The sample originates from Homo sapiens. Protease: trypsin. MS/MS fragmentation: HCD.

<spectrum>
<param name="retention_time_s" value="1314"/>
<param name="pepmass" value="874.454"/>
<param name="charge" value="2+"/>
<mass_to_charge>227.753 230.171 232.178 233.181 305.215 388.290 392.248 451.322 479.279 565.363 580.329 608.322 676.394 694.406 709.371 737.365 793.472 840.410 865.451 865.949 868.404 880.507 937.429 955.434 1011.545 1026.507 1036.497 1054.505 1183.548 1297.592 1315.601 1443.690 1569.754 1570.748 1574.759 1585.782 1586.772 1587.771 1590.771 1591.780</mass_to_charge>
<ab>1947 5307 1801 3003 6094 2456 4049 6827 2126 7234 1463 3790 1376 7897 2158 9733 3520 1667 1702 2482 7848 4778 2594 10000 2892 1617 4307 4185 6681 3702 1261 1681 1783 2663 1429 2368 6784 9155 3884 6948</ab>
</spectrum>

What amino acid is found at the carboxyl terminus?
Lysine (K).

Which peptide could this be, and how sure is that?
(tmtpro)-SSEEMSVENK(tmtpro)
Probability correct: 99%

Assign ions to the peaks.
* 451.32 = y1+
* 565.36 = y2+
* 694.41 = y3+
* 793.47 = y4+
* 880.51 = y5+
* 1011.55 = y6+
* 392.25 = b1+
* 479.28 = b2+
* 608.32 = b3+
* 737.37 = b4+
* 868.40 = b5+
* 955.43 = b6+
* 1054.51 = b7+
* 1183.55 = b8+
* 1297.59 = b9+
* 676.39 = y3-H2O+
* 937.43 = b6-H2O+
* 1036.50 = b7-H2O+
* 580.33 = a3+
* 709.37 = a4+
* 840.41 = a5+
* 1026.51 = a7+
* 865.45 = parent-H2O++
* 865.95 = parent-NH3++
* 305.22 = whole tag

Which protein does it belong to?
Serine/threonine-protein phosphatase 4 regulatory subunit 1 (PPP4R1, Q8TF05), residues 338 to 347.